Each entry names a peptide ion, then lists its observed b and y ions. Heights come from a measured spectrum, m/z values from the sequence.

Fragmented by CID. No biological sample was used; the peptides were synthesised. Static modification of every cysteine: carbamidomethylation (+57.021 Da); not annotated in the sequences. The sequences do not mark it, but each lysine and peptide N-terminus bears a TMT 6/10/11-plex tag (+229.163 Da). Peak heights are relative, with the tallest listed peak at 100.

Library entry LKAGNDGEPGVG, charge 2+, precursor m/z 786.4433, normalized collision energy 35
> 329.182:17 [y4]
> 343.254:2 [b1]
> 529.324:80 [b6(2+)]
> 557.835:3 [b7(2+)]
> 622.356:100 [b8(2+)]
> 670.882:6 [b9(2+)]
> 699.393:31 [b10(2+)]
> 700.512:4 [b2]
> 748.927:79 [b11(2+)]
> 771.549:2 [b3]
> 828.571:1 [b4]
> 942.614:1 [b5]
> 1057.641:12 [b6]
> 1114.662:2 [b7]
> 1229.632:2 [y11]
> 1243.705:46 [b8]

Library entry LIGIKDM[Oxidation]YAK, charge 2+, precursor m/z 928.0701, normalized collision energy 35
> 343.254:17 [b1]
> 376.276:16 [y1]
> 447.313:9 [y2]
> 456.338:26 [b2]
> 513.360:11 [b3]
> 549.868:13 [b6(2+)]
> 610.376:8 [y3]
> 615.352:1 [y6(2+)]
> 626.444:10 [b4]
> 671.894:5 [y7(2+)]
> 700.405:8 [y8(2+)]
> 704.917:2 [b8(2+)]
> 740.436:4 [b9(2+)]
> 756.947:10 [y9(2+)]
> 757.412:72 [y4]
> 872.439:8 [y5]
> 983.702:16 [b5]
> 1098.729:100 [b6]
> 1229.696:9 [y6]
> 1245.764:3 [b7]
> 1342.781:1 [y7]
> 1399.802:22 [y8]
> 1408.827:6 [b8]
> 1479.865:12 [b9]
> 1512.886:8 [y9]

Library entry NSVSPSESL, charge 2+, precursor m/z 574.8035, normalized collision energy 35
> 219.134:19 [y2]
> 344.213:3 [b1]
> 348.177:3 [y3]
> 431.245:5 [b2]
> 435.209:1 [y4]
> 530.314:59 [b3]
> 532.261:84 [y5]
> 617.346:100 [b4]
> 619.293:47 [y6]
> 718.362:1 [y7]
> 801.430:7 [b6]
> 805.394:1 [y8]
> 930.473:58 [b7]
> 1017.505:4 [b8]

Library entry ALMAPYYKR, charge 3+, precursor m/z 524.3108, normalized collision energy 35
> 175.119:19 [y1]
> 266.692:2 [y2(2+)]
> 301.207:17 [b1]
> 348.224:5 [y3(2+)]
> 414.291:26 [b2]
> 429.755:20 [y4(2+)]
> 478.282:27 [y5(2+)]
> 513.800:31 [y6(2+)]
> 532.377:3 [y2]
> 545.332:49 [b3]
> 579.321:25 [y7(2+)]
> 616.369:100 [b4]
> 635.863:59 [y8(2+)]
> 695.440:3 [y3]
> 698.907:91 [b8(2+)]
> 713.422:4 [b5]
> 858.503:1 [y4]
> 876.485:11 [b6]
> 955.556:18 [y5]
> 1026.593:8 [y6]
> 1039.548:4 [b7]
> 1157.634:2 [y7]